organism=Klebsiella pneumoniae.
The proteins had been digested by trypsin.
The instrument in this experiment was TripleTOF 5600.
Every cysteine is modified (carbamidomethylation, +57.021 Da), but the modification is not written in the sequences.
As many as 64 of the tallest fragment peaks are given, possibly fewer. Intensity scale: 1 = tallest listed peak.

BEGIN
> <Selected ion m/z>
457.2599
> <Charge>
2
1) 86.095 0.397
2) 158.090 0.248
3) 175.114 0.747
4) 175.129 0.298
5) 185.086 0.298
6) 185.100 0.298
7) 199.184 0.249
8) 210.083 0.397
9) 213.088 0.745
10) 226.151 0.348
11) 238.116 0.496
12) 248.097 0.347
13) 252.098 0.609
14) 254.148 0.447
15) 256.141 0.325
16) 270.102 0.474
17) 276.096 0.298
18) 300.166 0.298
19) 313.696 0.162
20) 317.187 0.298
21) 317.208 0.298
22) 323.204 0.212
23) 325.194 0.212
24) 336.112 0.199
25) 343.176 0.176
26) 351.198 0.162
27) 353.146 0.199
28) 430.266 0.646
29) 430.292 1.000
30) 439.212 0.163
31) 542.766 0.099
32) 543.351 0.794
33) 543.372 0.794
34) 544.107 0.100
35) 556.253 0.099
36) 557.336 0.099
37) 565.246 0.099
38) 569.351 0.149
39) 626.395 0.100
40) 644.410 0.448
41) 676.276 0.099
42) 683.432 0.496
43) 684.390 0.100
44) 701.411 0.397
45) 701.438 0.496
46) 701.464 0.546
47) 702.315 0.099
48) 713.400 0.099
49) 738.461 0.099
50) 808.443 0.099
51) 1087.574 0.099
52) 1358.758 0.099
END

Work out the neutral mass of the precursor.
With 1.00728 as the proton mass, (m/z − 1.00728) × 2 = 912.505 Da.

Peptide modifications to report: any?
None.

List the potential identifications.
DPGTLLAAR (near certain)

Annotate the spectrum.
317.19 (y3) | 543.35 (y5) | 644.41 (y6) | 701.44 (y7) | 213.09 (b2) | 158.09 (y1-NH3) | 300.17 (y3-NH3) | 626.40 (y6-H2O) | 683.43 (y7-H2O) | 252.10 (b3-H2O) | 353.15 (b4-H2O) | 86.10 (imm L/I)

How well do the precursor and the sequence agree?
By calculation the m/z is 457.2587, which means an error of +2.6 ppm.

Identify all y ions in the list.
y3, y5, y6 and y7.